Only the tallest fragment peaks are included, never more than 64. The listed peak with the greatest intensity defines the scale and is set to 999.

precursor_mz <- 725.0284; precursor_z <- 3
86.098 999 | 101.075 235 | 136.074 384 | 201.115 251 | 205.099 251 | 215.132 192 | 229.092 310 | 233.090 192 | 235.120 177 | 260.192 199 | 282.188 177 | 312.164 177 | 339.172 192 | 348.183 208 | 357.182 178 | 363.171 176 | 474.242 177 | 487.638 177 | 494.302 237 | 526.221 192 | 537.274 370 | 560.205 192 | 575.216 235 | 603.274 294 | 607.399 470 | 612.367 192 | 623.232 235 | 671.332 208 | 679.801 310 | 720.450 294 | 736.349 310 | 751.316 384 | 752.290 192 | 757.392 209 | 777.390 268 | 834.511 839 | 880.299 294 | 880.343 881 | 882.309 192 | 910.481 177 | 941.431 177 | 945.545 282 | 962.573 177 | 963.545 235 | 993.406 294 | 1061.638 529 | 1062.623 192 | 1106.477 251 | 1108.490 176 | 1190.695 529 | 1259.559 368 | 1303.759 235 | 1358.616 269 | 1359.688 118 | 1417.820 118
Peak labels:
imm L/I: 86.098
imm Y: 136.074
a2: 205.099
y2: 260.192
y4: 494.302
b6-H2O: 575.216
y7: 834.511
y8-NH3: 945.545
y8: 962.573
y9: 1061.638
y10: 1190.695
y11: 1303.759
y12: 1417.820
Rank 1: TMADSSYNLEVQNILSFLK
Posterior probability: 0.90
Not ruled out: -
Modified residues: none; Elemental formula: C96H153N23O32S; Mass error: -6.4 ppm; Backbone bonds with an ion: 8 of 18; Source protein: Fermitin family homolog 2 (FERMT2, Q96AC1); Position in protein: 479-497; Observed mass: 2172.063 Da; Stretches of unproven order: T1-Y7, N13-L15, S16-F17, L18-K19

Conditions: The biological material was derived from Homo sapiens. Tryptic digest of 4 µg cell lysate injected directly onto a 2 m, 100 µm i.d. monolithic silica C18 capillary column; 8 h gradient at 500 nL/min; TripleTOF 5600; triplicate measurements. Conditions of this sample: strain: induced pluripotent stem cell line 606A1, passage 46; material: cell lysate. The peptides result from digestion with trypsin. Run on TripleTOF 5600.